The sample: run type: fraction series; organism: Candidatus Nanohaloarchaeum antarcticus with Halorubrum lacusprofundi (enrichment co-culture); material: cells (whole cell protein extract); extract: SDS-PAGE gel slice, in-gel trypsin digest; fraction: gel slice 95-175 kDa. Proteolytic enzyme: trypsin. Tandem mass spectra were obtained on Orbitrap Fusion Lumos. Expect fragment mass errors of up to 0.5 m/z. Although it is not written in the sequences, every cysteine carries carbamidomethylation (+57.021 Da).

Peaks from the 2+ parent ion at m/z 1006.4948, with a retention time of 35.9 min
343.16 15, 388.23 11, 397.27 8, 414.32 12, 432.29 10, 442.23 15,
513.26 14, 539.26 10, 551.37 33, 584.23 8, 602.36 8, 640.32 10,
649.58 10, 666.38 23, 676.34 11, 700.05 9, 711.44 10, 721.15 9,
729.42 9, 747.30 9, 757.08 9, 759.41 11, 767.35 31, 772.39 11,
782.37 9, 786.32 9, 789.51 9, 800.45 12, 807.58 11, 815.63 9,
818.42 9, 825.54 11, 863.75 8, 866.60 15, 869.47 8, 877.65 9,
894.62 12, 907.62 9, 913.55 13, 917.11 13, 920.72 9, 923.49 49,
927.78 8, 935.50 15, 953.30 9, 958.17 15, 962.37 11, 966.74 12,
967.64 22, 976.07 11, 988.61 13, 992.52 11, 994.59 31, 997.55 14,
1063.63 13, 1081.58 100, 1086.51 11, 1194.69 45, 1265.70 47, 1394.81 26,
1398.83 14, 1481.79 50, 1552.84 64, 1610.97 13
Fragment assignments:
y3 +LQK: 388.23
y4 +Y: 551.37
y5 +D: 666.38
y6 +T: 767.35
y7 +V: 866.60
y8 +G: 923.49
y9 +A: 994.59
y10 +S: 1081.58
y11 +I: 1194.69
y12 +A: 1265.70
y13 +E: 1394.81
y14 +S: 1481.79
y15 +A: 1552.84
b8: 747.30
b9 +A: 818.42
y10-H2O: 1063.63
b4-H2O: 343.16
b5-H2O: 442.23
b6-H2O: 513.26
b8-H2O: 729.42
b9-H2O: 800.45
b10-H2O: 913.55
a5: 432.29
p-H2O^2: 997.55
Putative IDs:
1) GSESVASEAISAGVTDYLQK: 0.99
Precursor mass error: +0.2 ppm; Explained intensity: 60%; Bonds covered: 13 of 19; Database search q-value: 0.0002; Neutral mass: 2010.975 Da